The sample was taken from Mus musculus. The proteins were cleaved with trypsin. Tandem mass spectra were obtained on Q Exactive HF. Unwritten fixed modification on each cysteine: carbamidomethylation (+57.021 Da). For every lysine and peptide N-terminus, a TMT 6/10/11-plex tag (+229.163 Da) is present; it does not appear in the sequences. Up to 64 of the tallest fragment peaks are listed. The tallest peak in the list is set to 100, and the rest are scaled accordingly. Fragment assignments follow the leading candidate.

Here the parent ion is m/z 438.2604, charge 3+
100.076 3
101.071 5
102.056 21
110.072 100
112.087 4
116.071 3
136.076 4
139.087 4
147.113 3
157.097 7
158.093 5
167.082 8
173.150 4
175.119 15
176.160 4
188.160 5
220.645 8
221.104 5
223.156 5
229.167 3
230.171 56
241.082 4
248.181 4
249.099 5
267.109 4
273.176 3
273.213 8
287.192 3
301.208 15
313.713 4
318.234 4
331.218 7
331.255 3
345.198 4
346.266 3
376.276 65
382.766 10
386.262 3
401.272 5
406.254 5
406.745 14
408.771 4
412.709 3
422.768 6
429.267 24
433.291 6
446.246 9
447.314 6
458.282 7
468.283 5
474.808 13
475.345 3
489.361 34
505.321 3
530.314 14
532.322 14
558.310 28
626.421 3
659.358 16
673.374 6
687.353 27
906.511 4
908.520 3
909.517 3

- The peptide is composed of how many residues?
  7 residues.

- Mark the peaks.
  376.276 (y1 +K) | 489.361 (y2 +I) | 626.421 (y3 +H) | 313.713 (y3++) | 301.208 (b1 +A) | 429.267 (b2 +Q) | 558.310 (b3 +E) | 687.353 (b4 +E) | 412.709 (b5++ +H) | 273.213 (a1) | 401.272 (a2) | 530.314 (a3) | 659.358 (a4) | 249.099 (int(EH-H2O)) | 267.109 (int(EH)) | 101.071 (imm(Q)) | 102.056 (imm(E)) | 110.072 (imm(H)) | 230.171 (intact tag)

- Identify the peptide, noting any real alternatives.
  1) AQEEHIK [99%]

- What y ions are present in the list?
  y1, y2 and y3.

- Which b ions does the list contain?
  b1, b2, b3, b4 and b5.

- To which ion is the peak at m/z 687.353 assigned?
  m/z: 687.353 | Ion: b4 | Description: the first 4 residues (AQEE), charge 1+